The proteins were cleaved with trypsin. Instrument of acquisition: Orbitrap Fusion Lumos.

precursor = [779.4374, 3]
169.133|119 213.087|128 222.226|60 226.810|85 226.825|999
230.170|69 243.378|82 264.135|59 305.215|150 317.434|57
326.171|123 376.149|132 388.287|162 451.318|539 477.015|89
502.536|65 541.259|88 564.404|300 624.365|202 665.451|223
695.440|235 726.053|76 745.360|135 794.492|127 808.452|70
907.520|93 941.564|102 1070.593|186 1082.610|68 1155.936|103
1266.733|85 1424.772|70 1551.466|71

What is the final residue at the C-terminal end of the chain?
Lysine (K).

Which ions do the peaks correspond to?
y(1) +K(tmtpro) 451.318; y(2) +I 564.404; y(3) +T 665.451; y(4) +E 794.492; y(5) +F 941.564; y(8) +PVE 1266.733; b(3) +VYK(tmtpro) 695.440; b(5) +PD 907.520; b(6) +Y 1070.593; internal PVE 326.171; internal PDY 376.149; internal YK(tmtpro)PD 808.452; tag ion 305.215

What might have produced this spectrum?
VYK(tmtpro)PDYPVEFETIK(tmtpro)
P(correct): 99%